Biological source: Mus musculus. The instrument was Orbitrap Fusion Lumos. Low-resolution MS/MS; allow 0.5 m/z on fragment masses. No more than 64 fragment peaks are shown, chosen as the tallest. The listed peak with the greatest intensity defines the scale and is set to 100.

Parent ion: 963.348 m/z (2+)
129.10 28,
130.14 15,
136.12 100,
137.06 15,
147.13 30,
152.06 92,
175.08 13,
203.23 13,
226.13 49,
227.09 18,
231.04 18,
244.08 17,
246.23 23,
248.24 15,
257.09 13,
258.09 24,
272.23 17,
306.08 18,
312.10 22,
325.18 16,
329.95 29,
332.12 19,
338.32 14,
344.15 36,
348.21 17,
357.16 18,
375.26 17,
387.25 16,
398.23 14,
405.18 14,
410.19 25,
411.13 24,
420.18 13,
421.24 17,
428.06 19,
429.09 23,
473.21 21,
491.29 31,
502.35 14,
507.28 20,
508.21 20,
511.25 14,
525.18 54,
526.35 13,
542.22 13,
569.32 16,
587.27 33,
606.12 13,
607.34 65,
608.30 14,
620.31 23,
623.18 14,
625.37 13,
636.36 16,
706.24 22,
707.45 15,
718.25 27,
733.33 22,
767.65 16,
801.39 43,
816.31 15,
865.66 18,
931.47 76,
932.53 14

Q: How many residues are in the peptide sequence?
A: Residue count: 16.

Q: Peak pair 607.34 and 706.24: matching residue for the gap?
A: The spacing of 98.90 matches valine (V), whose residue mass is 99.07.

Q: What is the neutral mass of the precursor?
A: By the relation M = (m/z − 1.00728) × 2, M is 1924.681 Da.

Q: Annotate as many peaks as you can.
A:
147.13: y1 +K
405.18: y3 +EE
607.34: y5 +SD
706.24: y6 +V
931.47: y8 +PQ
226.13: b2 +[-17.0265]-QN
508.21: b4 +S[+79.9663]D
623.18: b5 +D
129.10: y1-H2O
387.25: y3-H2O
410.19: b4-H3PO4
525.18: b5-H3PO4
606.12: b5-NH3
526.35: b5-H3PO4 iso1
608.30: y5 iso1
932.53: y8 iso1

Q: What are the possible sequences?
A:
  [-17.0265]-QNS[+79.9663]DDEDQPQVSDEEK (99%)